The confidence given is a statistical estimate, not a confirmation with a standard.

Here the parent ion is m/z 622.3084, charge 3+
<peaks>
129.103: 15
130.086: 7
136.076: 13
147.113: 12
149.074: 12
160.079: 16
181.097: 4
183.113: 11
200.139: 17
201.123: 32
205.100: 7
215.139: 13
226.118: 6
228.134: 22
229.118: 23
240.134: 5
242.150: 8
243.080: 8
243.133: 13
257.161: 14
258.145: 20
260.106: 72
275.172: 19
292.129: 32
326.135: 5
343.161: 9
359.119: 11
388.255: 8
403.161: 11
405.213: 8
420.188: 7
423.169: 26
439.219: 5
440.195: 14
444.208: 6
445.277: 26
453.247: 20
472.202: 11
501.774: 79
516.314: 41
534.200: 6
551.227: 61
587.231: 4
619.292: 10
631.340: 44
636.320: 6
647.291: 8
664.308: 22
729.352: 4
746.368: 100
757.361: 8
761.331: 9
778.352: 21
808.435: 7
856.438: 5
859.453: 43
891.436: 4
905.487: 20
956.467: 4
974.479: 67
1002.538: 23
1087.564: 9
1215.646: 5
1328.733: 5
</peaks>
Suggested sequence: MQYQINIDIDDAGLQK
Match probability: 0.99
Chemical formula: C80H129N21O28S
Calculated mass: 1863.9037 Da
Explained intensity: 72%
Source protein: Uncharacterized protein (NVIE_021810, A0A060HSL5)
Residues: 1-16
Species: Nitrososphaera viennensis
Observed mass: 1863.903 Da
Residues whose order the peaks leave open: M1-Q2
Annotation: 147.113 (y(1)+), 275.172 (y(2)+), 388.255 (y(3)+), 445.277 (y(4)+), 516.314 (y(5)+), 631.340 (y(6)+), 746.368 (y(7)+), 859.453 (y(8)+), 974.479 (y(9)+), 1087.564 (y(10)+), 260.106 (b(2)+), 423.169 (b(3)+), 551.227 (b(4)+), 664.308 (b(5)+), 778.352 (b(6)+), 891.436 (b(7)+), 129.103 (y(1)-H2O+), 130.086 (y(1)-NH3+), 257.161 (y(2)-H2O+), 258.145 (y(2)-NH3+), 956.467 (y(9)-H2O+), 243.080 (b(2)-NH3+), 534.200 (b(4)-NH3+), 647.291 (b(5)-NH3+), 761.331 (b(6)-NH3+), 636.320 (a(5)+), 200.139 (int. IN-CO), 201.123 (int. ID-CO), 228.134 (int. IN), 229.118 (int. ID), 242.150 (int. QI), 292.129 (int. QY), 343.161 (int. NID), 359.119 (int. DDAG), 405.213 (int. YQI), 420.188 (int. QYQ), 136.076 (immonium Y)

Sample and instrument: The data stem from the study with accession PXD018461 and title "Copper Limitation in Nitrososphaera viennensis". Sampled organism(s): Nitrososphaera viennensis EN76. Conditions of this sample: strain: EN76; material: cells; treatment: copper limitation (TETA chelator); time: 13 days; extract: TRIzol protein extract. Protease: trypsin. For these measurements the instrument was Q Exactive Plus. Charge deconvolution was applied to those fragments whose charge was readable.